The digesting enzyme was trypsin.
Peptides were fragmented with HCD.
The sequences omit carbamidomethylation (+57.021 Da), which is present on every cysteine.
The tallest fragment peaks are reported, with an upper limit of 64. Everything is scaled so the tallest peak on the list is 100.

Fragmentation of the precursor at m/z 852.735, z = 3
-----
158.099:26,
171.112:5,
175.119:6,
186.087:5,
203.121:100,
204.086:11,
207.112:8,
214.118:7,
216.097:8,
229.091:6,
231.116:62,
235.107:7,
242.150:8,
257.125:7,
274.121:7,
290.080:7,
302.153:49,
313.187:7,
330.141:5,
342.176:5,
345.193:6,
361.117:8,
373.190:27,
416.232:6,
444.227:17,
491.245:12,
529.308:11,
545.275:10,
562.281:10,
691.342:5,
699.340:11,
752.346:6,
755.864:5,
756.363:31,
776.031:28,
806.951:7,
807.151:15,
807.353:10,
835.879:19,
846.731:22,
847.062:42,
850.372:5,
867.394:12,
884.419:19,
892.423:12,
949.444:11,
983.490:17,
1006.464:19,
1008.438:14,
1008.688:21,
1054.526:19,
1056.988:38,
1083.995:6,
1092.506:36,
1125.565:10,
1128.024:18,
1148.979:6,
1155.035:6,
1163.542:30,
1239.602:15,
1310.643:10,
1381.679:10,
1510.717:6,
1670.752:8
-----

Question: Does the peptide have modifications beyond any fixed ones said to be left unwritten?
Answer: No, none.

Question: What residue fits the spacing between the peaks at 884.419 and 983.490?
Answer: Here the gap is 99.071, a match for valine (V) with its residue mass of 99.068.

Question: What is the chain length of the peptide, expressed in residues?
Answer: The peptide is 25 residues long.

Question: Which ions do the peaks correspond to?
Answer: 491.245 -> y4, 562.281 -> y5 +A, 699.340 -> y6 +H, 756.363 -> y7 +G, 884.419 -> y8 +Q, 983.490 -> y9 +V, 1054.526 -> y10 +A, 1125.565 -> y11 +A, 1239.602 -> y12 +N, 1310.643 -> y13 +A, 1381.679 -> y14 +A, 691.342 -> y14^2+, 1510.717 -> y15 +E, 755.864 -> y15^2+, 1670.752 -> y16 +C, 835.879 -> y16^2+, 892.423 -> y17^2+ +L, 949.444 -> y18^2+ +N, 1006.464 -> y19^2+ +N, 1056.988 -> y20^2+ +T, 1092.506 -> y21^2+ +A, 1128.024 -> y22^2+ +A, 1163.542 -> y23^2+ +A, 776.031 -> y23^3+, 231.116 -> b2 +MV, 302.153 -> b3 +A, 373.190 -> b4 +A, 444.227 -> b5 +A, 545.275 -> b6 +T, 867.394 -> y8-NH3, 1083.995 -> y21-NH3^2+, 1155.035 -> y23-NH3^2+, 203.121 -> a2, 345.193 -> a4, 416.232 -> a5, 846.731 -> precursor-H2O^3+, 847.062 -> precursor-NH3^3+, 171.112 -> internal-VA, 186.087 -> internal-AN, 214.118 -> internal-AAA, 216.097 -> internal-TN, 229.091 -> internal-NN, 242.150 -> internal-VAA, 257.125 -> internal-AAN, 274.121 -> internal-LC, 290.080 -> internal-CE, 313.187 -> internal-VAAA, 330.141 -> internal-TNN, 342.176 -> internal-NNL, 361.117 -> internal-CEA

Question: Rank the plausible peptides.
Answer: {"MVAAATNNLCEAANAAVQGHASQEK": 0.99}